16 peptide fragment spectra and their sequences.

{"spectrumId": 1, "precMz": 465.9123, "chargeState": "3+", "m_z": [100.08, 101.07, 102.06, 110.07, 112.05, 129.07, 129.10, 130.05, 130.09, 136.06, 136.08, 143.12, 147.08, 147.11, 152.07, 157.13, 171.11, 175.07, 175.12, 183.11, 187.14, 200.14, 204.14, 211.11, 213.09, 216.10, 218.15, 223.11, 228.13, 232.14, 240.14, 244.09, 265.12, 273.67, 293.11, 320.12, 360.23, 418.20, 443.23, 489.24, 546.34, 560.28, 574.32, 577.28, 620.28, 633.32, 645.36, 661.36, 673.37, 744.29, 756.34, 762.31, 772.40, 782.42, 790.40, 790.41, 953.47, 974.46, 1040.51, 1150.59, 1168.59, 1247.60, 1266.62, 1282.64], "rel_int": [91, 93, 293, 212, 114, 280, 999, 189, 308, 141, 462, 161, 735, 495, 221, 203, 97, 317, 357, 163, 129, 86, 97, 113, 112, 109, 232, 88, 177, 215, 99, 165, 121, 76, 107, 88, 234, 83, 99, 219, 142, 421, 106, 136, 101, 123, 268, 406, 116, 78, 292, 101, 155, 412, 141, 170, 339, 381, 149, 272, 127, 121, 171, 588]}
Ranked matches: {"LNEEKHANELAK": "99%"}
Error: -0.2 ppm; Intensity explained: 34%; Bonds covered: 7 of 11; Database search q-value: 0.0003; Observed mass: 1394.715 Da
Interpreted peaks:
102.06	imm(E)
110.07	imm(H)
129.10	y1-H2O
130.09	y1-NH3
147.11	y1
200.14	a2
211.11	b2-NH3
218.15	y2
228.13	b2
574.32	y5
645.36	y6
782.42	y7
1150.59	y10-H2O
1168.59	y10
1282.64	y11

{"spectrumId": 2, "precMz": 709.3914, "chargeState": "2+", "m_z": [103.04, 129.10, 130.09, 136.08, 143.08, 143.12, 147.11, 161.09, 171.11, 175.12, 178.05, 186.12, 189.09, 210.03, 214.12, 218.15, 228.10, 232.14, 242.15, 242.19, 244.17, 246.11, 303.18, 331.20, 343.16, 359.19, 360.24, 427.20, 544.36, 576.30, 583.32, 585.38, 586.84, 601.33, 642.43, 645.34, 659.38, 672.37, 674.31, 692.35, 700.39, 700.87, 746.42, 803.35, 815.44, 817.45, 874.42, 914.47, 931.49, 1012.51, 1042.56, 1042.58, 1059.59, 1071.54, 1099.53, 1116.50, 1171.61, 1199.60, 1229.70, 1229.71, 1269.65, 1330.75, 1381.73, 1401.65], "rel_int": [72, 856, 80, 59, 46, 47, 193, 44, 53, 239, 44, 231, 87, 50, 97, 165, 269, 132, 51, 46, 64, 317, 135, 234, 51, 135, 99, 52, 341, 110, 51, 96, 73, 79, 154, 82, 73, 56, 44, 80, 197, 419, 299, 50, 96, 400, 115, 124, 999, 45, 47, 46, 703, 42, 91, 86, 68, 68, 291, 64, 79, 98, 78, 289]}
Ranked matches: {"STGLKNASDALKGR": "99%"}
Error: -0.2 ppm; Intensity explained: 59%; Bonds covered: 12 of 13; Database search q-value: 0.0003; Observed mass: 1416.768 Da
Interpreted peaks:
143.12	int(GL-CO)
161.09	a2
171.11	int(GL)
175.12	y1
186.12	int(KG)
189.09	b2
228.10	b3-H2O
232.14	y2
242.19	int(LK)
246.11	b3
331.20	a4
359.19	b4
360.24	y3
544.36	y5
583.32	b6-H2O
586.84	y11++
601.33	b6
659.38	y6
672.37	b7
700.39	precursor-H2O++
746.42	y7
817.45	y8
874.42	b9
914.47	y9-NH3
931.49	y9
1042.56	y10-NH3
1059.59	y10
1229.70	y12
1330.75	y13

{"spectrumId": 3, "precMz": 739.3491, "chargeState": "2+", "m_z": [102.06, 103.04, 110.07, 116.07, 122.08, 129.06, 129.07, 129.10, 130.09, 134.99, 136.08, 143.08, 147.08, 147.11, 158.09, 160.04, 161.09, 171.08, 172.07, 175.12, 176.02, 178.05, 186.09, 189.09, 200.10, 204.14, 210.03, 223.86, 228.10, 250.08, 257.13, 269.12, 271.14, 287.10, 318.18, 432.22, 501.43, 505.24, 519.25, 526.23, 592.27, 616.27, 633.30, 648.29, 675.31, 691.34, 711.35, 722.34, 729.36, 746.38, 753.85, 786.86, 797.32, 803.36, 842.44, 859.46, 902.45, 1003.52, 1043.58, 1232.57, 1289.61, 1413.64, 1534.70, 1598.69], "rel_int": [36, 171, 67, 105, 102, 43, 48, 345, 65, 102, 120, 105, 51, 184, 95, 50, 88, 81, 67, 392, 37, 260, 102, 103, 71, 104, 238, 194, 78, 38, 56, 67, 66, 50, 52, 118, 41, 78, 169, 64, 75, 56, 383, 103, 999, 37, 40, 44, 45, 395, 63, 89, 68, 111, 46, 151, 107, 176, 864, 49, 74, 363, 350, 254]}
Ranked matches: {"STGGGDGSIINSNGNK": "99%"}
Error: +2.2 ppm; Intensity explained: 30%; Bonds covered: 10 of 15; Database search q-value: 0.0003; Observed mass: 1476.684 Da
Interpreted peaks:
129.10	y1-H2O
130.09	y1-NH3
147.11	y1
161.09	a2
171.08	b2-H2O
172.07	int(GGG)
189.09	b2
228.10	b3-H2O
287.10	int(GGGD)
318.18	y3
432.22	y4
519.25	y5
616.27	y6-NH3
633.30	y6
729.36	y7-NH3
746.38	y7
842.44	y8-NH3
859.46	y8
1003.52	y10
1232.57	y13
1289.61	y14

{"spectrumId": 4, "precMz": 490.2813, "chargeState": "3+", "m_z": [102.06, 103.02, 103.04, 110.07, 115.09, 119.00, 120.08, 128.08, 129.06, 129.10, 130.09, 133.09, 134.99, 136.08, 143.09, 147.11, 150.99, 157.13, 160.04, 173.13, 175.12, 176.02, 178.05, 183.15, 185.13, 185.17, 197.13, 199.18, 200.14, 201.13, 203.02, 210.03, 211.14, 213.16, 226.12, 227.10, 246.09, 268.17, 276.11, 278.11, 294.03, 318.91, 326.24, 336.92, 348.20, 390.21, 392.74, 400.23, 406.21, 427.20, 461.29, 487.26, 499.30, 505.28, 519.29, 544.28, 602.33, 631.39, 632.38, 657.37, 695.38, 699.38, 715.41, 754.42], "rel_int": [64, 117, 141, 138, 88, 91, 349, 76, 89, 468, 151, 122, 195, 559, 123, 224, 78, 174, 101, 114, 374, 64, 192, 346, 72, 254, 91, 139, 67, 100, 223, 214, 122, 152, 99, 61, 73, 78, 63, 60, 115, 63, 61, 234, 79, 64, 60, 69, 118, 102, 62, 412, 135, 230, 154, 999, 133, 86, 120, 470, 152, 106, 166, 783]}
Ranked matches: {"YNKVPLPLGPQSR": "99%"}
Error: +1.5 ppm; Intensity explained: 39%; Bonds covered: 10 of 12; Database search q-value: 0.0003; Observed mass: 1467.822 Da
Interpreted peaks:
136.08	imm(Y)
175.12	y1
268.17	int(PLG)
278.11	b2
390.21	y3
406.21	b3
487.26	y4
505.28	b4
544.28	y5
602.33	b5
657.37	y6
715.41	b6
754.42	y7

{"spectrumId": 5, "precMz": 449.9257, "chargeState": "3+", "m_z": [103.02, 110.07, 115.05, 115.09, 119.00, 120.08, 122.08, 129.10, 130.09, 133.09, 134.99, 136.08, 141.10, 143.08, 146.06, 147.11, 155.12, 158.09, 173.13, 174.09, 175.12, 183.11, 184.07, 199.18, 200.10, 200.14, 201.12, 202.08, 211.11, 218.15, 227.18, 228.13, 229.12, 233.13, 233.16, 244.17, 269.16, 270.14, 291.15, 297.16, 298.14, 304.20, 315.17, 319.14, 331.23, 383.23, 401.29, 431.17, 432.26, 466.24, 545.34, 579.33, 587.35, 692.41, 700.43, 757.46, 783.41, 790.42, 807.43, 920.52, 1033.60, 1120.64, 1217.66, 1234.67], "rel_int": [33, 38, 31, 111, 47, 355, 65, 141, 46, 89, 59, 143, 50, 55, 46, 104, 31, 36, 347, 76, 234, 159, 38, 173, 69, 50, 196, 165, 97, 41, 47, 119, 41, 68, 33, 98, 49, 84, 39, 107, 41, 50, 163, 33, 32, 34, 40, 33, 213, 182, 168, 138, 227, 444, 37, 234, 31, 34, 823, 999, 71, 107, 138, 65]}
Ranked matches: {"INSIIDFIKER": "99%"}
Error: -0.4 ppm; Intensity explained: 67%; Bonds covered: 8 of 10; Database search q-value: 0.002; Observed mass: 1346.755 Da
Interpreted peaks:
120.08	imm(F)
158.09	y1-NH3
173.13	int(SI-CO)
174.09	int(NS-CO)
175.12	y1
183.11	int(SI-H2O)
184.07	int(NS-H2O)
199.18	int(II-CO)
200.14	a2
201.12	int(SI)
202.08	int(NS)
211.11	b2-NH3
227.18	int(II)
228.13	b2
229.12	int(ID)
297.16	b3-H2O
298.14	b3-NH3
315.17	b3
432.26	y3
545.34	y4
692.41	y5
790.42	y6-NH3
807.43	y6
920.52	y7
1033.60	y8
1120.64	y9
1217.66	y10-NH3

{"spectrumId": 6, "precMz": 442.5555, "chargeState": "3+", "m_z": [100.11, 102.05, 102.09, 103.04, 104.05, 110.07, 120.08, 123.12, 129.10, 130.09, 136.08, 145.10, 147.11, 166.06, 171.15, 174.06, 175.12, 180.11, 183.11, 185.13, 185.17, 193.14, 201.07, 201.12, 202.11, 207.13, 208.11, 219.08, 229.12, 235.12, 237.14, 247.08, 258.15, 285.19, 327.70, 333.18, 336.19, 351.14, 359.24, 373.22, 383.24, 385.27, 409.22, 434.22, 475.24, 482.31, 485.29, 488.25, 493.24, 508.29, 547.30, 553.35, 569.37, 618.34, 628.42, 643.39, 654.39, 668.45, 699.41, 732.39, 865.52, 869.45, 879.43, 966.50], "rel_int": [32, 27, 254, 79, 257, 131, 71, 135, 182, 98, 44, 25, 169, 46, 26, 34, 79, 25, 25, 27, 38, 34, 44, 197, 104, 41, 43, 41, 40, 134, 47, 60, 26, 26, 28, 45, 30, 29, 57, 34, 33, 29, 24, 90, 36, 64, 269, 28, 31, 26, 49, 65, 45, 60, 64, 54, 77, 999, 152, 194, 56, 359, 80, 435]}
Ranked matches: {"MDLPHNALTGEK": "99%"}
Error: +0.1 ppm; Intensity explained: 37%; Bonds covered: 9 of 11; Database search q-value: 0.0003; Observed mass: 1324.645 Da
Interpreted peaks:
102.05	imm(E)
104.05	imm(M)
110.07	imm(H)
129.10	y1-H2O
130.09	y1-NH3
147.11	y1
219.08	a2
247.08	b2
258.15	y2-H2O
333.18	y3
434.22	y4
475.24	y9-NH3++
547.30	y5
618.34	y6
732.39	y7
869.45	y8
966.50	y9

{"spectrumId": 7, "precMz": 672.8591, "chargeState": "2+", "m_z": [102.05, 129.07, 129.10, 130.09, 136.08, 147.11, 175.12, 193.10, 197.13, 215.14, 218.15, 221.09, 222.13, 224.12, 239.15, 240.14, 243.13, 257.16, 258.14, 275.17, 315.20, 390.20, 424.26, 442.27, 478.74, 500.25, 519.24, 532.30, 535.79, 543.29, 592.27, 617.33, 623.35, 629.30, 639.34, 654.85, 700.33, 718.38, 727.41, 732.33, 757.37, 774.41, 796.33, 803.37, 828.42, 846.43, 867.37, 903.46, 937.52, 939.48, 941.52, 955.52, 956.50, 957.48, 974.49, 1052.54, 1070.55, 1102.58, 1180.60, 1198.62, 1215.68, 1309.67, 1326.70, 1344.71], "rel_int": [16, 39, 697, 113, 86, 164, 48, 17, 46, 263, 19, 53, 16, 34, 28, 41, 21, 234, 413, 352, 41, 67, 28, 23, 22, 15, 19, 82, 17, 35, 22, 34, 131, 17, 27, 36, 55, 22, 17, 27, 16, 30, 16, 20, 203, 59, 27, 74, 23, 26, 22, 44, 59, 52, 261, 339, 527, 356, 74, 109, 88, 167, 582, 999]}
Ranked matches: {"EIKAERVEDQK": "99%"}
Error: -0.6 ppm; Intensity explained: 72%; Bonds covered: 10 of 10; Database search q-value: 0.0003; Observed mass: 1343.704 Da
Interpreted peaks:
102.05	a1
129.10	y1-H2O
130.09	y1-NH3
147.11	y1
215.14	a2
243.13	b2
257.16	y2-H2O
258.14	y2-NH3
275.17	y2
390.20	y3
424.26	b4-H2O
442.27	b4
478.74	y8-H2O++
500.25	int(RVED)
519.24	y4
543.29	y9-NH3++
727.41	b6
774.41	y6
903.46	y7
937.52	b8-H2O
955.52	b8
957.48	y8-NH3
974.49	y8
1052.54	b9-H2O
1070.55	b9
1102.58	y9
1180.60	b10-H2O
1198.62	b10
1215.68	y10
1344.71	precursor

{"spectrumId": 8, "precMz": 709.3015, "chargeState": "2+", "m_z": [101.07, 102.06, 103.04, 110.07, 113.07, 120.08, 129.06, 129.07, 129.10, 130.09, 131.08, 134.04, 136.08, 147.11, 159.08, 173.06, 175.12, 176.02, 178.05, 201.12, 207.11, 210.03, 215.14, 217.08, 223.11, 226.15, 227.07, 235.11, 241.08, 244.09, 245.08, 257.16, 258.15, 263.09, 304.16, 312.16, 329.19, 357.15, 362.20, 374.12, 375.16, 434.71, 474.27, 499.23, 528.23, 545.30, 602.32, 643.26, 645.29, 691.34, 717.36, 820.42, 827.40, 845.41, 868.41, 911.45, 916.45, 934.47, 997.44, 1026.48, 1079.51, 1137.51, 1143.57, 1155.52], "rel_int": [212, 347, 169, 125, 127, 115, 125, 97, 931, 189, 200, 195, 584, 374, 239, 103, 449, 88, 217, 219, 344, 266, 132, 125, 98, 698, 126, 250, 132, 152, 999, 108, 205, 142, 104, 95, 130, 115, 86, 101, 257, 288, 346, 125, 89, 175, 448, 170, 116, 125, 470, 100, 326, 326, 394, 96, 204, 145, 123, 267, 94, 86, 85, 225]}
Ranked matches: {"GTPKPVDTDDEED": "90%"}
Error: -0.6 ppm; Intensity explained: 20%; Bonds covered: 5 of 12; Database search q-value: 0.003; Observed mass: 1416.588 Da
Interpreted peaks:
102.06	imm(E)
131.08	a2
134.04	y1
159.08	b2
245.08	y2-H2O
263.09	y2
374.12	y3-H2O
911.45	b9
1026.48	b10
1137.51	b11-H2O
1155.52	b11

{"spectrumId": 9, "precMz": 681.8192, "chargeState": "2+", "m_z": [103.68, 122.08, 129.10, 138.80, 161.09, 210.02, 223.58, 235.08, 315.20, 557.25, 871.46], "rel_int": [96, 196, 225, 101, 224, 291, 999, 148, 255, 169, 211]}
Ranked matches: {"M(+15.99)SEQAQTQQPAK": "90%"}
Error: -0.5 ppm; Intensity explained: 29%; Bonds covered: 3 of 11; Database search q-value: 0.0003; Observed mass: 1361.624 Da
Interpreted peaks:
129.10	y1-H2O
235.08	b2
315.20	y3
871.46	y8

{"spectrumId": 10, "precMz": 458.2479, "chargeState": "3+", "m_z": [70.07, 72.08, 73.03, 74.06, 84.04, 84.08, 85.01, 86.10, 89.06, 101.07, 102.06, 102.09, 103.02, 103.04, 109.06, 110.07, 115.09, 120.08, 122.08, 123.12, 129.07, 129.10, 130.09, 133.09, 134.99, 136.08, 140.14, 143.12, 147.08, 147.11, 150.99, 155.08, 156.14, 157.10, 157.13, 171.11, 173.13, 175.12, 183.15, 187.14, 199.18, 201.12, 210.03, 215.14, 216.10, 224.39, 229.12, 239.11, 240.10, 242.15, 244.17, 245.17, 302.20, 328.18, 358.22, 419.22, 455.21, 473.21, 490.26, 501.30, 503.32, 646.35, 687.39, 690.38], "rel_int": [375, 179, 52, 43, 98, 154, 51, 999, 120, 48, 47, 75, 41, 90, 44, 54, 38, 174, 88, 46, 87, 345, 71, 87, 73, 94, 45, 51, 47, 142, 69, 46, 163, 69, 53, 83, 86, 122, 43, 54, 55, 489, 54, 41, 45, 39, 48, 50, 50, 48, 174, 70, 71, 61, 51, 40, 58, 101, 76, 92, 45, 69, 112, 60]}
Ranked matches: {"THSFPISLANTGK": "90%"}
Error: +5.2 ppm; Intensity explained: 41%; Bonds covered: 6 of 12; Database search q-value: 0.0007; Observed mass: 1371.722 Da
Interpreted peaks:
70.07	imm(P)
74.06	y1++
84.08	imm(K-NH3)
86.10	imm(L/I)
110.07	imm(H)
120.08	imm(F)
129.10	y1-H2O
130.09	y1-NH3
147.11	y1
239.11	b2
419.22	y4
455.21	b4-H2O
473.21	b4
490.26	y5
690.38	y7

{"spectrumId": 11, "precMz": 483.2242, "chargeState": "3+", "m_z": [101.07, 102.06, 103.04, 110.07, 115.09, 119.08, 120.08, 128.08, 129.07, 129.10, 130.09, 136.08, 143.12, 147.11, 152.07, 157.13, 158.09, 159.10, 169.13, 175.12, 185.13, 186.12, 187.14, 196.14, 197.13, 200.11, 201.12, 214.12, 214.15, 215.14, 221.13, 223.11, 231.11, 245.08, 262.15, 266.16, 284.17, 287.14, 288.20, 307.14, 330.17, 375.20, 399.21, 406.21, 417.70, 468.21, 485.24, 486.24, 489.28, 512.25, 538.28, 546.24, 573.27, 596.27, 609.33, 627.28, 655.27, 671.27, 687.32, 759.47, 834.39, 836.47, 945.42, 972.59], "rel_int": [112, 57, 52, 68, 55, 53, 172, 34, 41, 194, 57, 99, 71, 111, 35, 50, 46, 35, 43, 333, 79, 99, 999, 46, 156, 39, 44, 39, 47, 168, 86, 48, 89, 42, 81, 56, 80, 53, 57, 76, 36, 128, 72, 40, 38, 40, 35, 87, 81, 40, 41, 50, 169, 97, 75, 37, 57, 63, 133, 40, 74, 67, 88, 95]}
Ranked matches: {"QLDEQFNSSHSR": "99%"}
Error: +1.4 ppm; Intensity explained: 32%; Bonds covered: 8 of 11; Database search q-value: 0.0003; Observed mass: 1446.651 Da
Interpreted peaks:
101.07	a1
102.06	imm(E)
110.07	imm(H)
120.08	imm(F)
158.09	y1-NH3
175.12	y1
200.11	y3++
214.15	a2
262.15	y2
287.14	y5++
399.21	y3
417.70	y7++
468.21	b4-H2O
486.24	y4
546.24	y9++
573.27	y5
596.27	b5-H2O
687.32	y6
834.39	y7
945.42	y8-NH3

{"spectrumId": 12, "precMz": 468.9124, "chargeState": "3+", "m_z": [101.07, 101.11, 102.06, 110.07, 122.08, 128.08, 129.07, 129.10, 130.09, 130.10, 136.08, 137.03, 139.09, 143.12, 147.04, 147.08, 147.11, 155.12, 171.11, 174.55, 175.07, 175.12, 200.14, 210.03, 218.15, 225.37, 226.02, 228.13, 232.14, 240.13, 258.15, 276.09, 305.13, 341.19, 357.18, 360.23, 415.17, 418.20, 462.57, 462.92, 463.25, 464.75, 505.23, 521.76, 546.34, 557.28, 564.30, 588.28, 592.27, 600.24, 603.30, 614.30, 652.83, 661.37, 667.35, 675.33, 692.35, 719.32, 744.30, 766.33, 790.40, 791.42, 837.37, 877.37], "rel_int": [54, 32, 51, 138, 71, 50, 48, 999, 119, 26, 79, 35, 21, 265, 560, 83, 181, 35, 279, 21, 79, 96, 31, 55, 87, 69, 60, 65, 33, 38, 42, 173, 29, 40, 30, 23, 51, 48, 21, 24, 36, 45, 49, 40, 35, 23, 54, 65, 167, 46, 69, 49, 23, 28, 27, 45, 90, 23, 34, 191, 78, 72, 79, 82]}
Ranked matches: {"AKYNHVQTSTQK": "99%"}
Error: -0.3 ppm; Intensity explained: 39%; Bonds covered: 9 of 11; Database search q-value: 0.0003; Observed mass: 1403.715 Da
Interpreted peaks:
101.07	imm(Q)
101.11	imm(K)
110.07	imm(H)
129.10	y1-H2O
130.09	y1-NH3
136.08	imm(Y)
147.11	y1
200.14	b2
258.15	y2-NH3
463.25	y4
464.75	y8++
521.76	y9++
564.30	y5
603.30	y10++
614.30	b5
667.35	y11++
675.33	y6-NH3
692.35	y6
791.42	y7

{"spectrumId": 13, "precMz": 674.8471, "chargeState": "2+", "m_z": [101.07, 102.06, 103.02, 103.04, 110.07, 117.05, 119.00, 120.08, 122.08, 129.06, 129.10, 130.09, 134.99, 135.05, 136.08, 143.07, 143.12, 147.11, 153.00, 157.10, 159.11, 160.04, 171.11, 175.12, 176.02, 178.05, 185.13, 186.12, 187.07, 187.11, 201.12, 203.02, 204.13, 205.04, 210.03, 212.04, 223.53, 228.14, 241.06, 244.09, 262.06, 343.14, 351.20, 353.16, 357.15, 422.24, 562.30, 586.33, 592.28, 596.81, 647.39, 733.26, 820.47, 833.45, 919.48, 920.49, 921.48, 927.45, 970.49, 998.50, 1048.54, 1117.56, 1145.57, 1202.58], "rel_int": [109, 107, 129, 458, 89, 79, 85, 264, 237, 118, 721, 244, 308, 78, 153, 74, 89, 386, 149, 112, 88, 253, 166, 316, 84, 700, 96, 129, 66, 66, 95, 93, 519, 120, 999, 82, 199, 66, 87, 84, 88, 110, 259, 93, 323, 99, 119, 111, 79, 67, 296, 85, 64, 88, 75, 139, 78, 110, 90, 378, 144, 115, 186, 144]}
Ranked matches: {"GVQEDRELAFGK": "99%"}
Error: +1.0 ppm; Intensity explained: 35%; Bonds covered: 6 of 11; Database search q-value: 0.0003; Observed mass: 1347.680 Da
Interpreted peaks:
101.07	imm(Q)
102.06	imm(E)
120.08	imm(F)
129.10	a2
130.09	y1-NH3
147.11	y1
157.10	b2
186.12	y2-H2O
187.11	y2-NH3
204.13	y2
351.20	y3
422.24	y4
596.81	y10++
820.47	y7
927.45	b8
998.50	b9
1117.56	a10
1145.57	b10
1202.58	b11

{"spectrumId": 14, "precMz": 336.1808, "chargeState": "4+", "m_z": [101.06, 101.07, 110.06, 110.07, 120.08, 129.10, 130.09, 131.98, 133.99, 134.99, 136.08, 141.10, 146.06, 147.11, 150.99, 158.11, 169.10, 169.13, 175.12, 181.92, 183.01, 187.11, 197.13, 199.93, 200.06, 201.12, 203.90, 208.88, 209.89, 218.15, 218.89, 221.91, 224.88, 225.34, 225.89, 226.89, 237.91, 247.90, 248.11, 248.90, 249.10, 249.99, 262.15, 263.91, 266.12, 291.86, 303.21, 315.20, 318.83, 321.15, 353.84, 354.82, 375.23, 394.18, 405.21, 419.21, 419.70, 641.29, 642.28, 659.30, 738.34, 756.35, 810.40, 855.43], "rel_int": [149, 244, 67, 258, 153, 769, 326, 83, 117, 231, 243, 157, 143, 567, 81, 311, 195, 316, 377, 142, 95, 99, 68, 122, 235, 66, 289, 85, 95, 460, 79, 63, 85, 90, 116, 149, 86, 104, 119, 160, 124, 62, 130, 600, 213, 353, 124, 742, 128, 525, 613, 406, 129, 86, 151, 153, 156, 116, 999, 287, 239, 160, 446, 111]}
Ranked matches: {"QHQHQPVATPAK": "99%"}
Error: -0.6 ppm; Intensity explained: 53%; Bonds covered: 8 of 11; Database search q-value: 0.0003; Observed mass: 1340.694 Da
Interpreted peaks:
101.07	a1
110.07	imm(H)
129.10	y1-H2O
130.09	y1-NH3
141.10	int(PA-CO)
147.11	y1
158.11	y3++
169.10	int(PA)
169.13	int(PV-CO)
197.13	int(PV)
201.12	y2-NH3
218.15	y2
248.11	b2-H2O
249.10	b2-NH3
266.12	b2
315.20	y3
321.15	b5-H2O++
394.18	b3
419.21	b7-H2O++
419.70	b7-NH3++
641.29	b5-H2O
642.28	b5-NH3
659.30	b5
738.34	b6-H2O
756.35	b6
855.43	b7

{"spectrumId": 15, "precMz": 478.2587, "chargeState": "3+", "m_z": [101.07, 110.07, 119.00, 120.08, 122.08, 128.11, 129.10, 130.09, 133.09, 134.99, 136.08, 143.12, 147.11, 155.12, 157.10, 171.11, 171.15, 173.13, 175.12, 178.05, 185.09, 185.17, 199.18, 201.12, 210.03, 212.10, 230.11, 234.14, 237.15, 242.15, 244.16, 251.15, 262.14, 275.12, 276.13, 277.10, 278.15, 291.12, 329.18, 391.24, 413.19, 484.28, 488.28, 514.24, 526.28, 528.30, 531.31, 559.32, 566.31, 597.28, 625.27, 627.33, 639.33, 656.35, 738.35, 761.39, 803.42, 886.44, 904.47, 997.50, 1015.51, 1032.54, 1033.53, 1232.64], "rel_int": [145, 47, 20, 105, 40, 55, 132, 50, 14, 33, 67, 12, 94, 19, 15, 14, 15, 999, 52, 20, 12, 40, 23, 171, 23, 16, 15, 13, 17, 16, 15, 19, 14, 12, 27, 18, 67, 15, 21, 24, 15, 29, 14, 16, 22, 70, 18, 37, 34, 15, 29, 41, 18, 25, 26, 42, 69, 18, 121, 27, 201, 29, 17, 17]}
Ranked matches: {"TVSLQTFQHLMK": "99%"}
Error: -0.1 ppm; Intensity explained: 73%; Bonds covered: 9 of 11; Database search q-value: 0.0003; Observed mass: 1431.754 Da
Interpreted peaks:
101.07	imm(Q)
110.07	imm(H)
120.08	imm(F)
129.10	y1-H2O
130.09	y1-NH3
147.11	y1
173.13	a2
201.12	b2
212.10	int(QT-H2O)
230.11	int(QT)
242.15	int(LQ)
251.15	int(HL)
276.13	int(FQ)
278.15	y2
329.18	int(SLQ)
391.24	y3
413.19	int(FQH)
514.24	int(TFQH)
526.28	int(FQHL)
528.30	y4
639.33	y5-NH3
656.35	y5
803.42	y6
904.47	y7
1015.51	y8-NH3
1032.54	y8
1232.64	y10

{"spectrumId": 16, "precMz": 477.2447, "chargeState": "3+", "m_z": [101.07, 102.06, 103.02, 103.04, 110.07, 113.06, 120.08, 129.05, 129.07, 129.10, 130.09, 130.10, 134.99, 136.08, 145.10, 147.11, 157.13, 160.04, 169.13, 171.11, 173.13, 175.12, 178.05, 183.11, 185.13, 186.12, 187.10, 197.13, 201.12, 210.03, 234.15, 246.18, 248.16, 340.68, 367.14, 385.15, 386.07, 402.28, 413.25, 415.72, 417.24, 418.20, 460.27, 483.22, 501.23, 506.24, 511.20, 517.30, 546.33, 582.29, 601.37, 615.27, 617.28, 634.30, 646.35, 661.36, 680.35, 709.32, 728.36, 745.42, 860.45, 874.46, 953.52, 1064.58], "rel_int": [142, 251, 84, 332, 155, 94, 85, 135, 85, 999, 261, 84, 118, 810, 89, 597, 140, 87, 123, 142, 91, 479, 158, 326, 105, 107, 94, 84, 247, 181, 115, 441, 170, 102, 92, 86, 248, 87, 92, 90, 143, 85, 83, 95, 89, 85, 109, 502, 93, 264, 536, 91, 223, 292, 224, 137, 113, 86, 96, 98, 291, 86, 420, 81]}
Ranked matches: {"ENKEVPVQEETK": "99%"}
Error: +1.8 ppm; Intensity explained: 28%; Bonds covered: 6 of 11; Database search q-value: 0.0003; Observed mass: 1428.712 Da
Interpreted peaks:
101.07	imm(Q)
102.06	a1
129.10	y1-H2O
130.09	y1-NH3
147.11	y1
248.16	y2
415.72	y7++
483.22	b4-H2O
501.23	b4
506.24	y4
582.29	b5-H2O
617.28	y5-NH3
634.30	y5

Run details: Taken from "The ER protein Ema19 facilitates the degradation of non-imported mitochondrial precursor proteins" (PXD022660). The study covers Chlamydomonas reinhardtii and Saccharomyces cerevisiae. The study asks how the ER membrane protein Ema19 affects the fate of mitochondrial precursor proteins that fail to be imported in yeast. Protein digestion was performed with trypsin. Instrument for these spectra: Q Exactive HF. The software merged each recognised isotope cluster into one peak at charge 1.